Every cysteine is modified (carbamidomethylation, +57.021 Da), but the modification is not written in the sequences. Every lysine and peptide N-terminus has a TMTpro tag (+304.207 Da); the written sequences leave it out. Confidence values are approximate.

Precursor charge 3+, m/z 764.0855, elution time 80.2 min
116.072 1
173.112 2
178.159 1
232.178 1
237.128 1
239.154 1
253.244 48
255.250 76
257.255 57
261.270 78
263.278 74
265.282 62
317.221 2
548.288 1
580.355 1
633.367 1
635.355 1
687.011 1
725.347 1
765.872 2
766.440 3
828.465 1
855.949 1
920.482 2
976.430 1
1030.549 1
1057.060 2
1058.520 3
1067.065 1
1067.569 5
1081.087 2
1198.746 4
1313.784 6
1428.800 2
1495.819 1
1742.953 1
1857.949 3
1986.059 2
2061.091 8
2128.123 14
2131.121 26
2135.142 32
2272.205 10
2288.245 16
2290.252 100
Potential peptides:
1) ENSQVDDKWEK [90%]
Modifications: only the fixed ones | Molecular formula: C82[13C]21H163N19[15N]6O32 | Calculated mass: 2289.2423 Da | Precursor mass error: -3.3 ppm | Matched intensity: 18% | Backbone bonds with an ion: 8 of 10 | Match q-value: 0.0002 | Order taken from the database: E1-N2, Q4-V5
Peak assignments: y2+ 580.36; y3+ 766.44; y4+ 1198.75; y5+ 1313.78; y6+ 1428.80; y8++ 828.47; y9+ 1742.95; b9++ 855.95; b10++ 920.48; precursor+ 2290.25

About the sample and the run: The sample was taken from Cricetulus griseus. Digest: trypsin. Mass spectrometer used: timsTOF Pro.